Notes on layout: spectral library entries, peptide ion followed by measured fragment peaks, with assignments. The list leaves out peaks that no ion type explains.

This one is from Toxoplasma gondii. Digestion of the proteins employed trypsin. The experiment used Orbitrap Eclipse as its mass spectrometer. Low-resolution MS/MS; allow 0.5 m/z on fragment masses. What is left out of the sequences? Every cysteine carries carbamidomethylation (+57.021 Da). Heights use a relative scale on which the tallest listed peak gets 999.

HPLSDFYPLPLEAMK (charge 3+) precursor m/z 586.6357
[120.1]=202 [imm F], [130.1]=87 [y1-NH3], [136.1]=873 [imm Y], [235.1]=142 [b2], [344.8]=148 [y6 2+], [349.2]=65 [y3], [449.8]=90 [y8 2+], [478.3]=102 [y4],
[532.3]=98 [b5-H2O], [550.2]=235 [b5], [551.2]=81 [b5 13C], [669.4]=182 [a6], [679.4]=139 [b6-H2O], [680.4]=75 [b6-H2O 13C], [688.5]=999 [y6], [689.4]=338 [y6 13C],
[697.4]=664 [b6], [698.5]=236 [b6 13C], [801.5]=72 [y7], [842.5]=100 [b7-H2O], [860.5]=545 [b7], [861.5]=197 [b7 13C], [898.6]=483 [y8], [899.6]=182 [y8 13C]
Match confidence: 0.99

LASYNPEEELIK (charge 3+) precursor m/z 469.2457
[129.2]=775 [y1-H2O], [136.1]=584 [imm Y], [147.2]=999 [y1], [157.1]=278 [a2], [185.1]=559 [b2], [260.2]=461 [y2], [272.2]=429 [b3], [417.3]=376 [b4-H2O],
[429.5]=920 [y7 2+], [435.2]=425 [b4], [631.4]=636 [y5], [646.4]=381 [b6]
Match confidence: 0.99

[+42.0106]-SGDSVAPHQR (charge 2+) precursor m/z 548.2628
[110.1]=42 [imm H], [130.1]=124 [b1], [169.1]=96 [b2-H2O], [175.1]=128 [y1], [187.1]=48 [b2], [274.1]=41 [a3], [284.1]=62 [b3-H2O], [302.2]=176 [b3],
[303.3]=98 [y2], [304.8]=134 [y5 2+], [361.2]=41 [a4], [371.2]=334 [b4-H2O], [372.1]=48 [b4-H2O 13C], [389.2]=256 [b4], [390.1]=51 [b4 13C], [397.9]=109 [y7 2+],
[423.3]=36 [y3-NH3], [440.4]=84 [y3], [470.2]=229 [b5-H2O], [471.3]=54 [b5-H2O 13C], [488.2]=81 [b5], [520.4]=47 [y4-NH3], [537.4]=999 [y4], [538.4]=270 [y4 13C],
[591.4]=46 [y5-NH3], [608.5]=827 [y5], [609.5]=246 [y5 13C], [707.5]=199 [y6], [708.5]=99 [y6 13C], [794.5]=223 [y7], [795.6]=68 [y7 13C], [909.5]=38 [y8],
[966.6]=41 [y9]
Match confidence: 0.99